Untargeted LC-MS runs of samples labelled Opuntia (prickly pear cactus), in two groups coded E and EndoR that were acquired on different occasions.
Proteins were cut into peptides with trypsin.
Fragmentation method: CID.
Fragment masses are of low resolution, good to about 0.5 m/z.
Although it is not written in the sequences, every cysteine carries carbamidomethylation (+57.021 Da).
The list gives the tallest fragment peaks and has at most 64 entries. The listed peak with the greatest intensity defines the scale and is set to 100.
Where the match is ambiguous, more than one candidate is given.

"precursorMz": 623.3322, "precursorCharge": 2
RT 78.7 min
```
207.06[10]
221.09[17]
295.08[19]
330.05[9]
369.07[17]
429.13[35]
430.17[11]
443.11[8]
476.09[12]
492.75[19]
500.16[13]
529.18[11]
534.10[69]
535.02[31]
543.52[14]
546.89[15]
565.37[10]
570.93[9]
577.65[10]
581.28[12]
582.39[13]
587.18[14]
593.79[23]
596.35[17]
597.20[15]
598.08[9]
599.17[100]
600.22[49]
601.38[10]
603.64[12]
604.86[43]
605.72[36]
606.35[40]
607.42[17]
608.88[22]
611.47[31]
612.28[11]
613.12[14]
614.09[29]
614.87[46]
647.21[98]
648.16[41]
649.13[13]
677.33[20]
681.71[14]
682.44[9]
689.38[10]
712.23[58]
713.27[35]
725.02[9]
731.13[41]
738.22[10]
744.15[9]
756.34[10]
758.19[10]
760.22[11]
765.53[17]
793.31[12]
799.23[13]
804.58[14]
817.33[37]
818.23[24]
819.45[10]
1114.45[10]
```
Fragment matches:
- 534.10: y5
- 647.21: y6
- 760.22: y7
- 817.33: y8
- 330.05: b3
- 429.13: b4
- 599.17: b6
- 712.23: b7
- 1114.45: b11
- 581.28: b6-H2O
- 799.23: b8 or y8-H2O
- 614.09: precursor-H2O(2+)
- 430.17: b4 iso1
- 535.02: y5 iso1
- 600.22: b6 iso1
- 648.16: y6 iso1
- 713.27: b7 iso1
- 818.23: y8 iso1
Candidate sequences:
* SELVGLLSEDAI (0.99)
PTMs: none
Share of listed intensity explained: 47%
Bonds covered: 6 of 11
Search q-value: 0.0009
Observed mass: 1244.650 Da
Order not shown by the fragments: S1-L3, S8-A11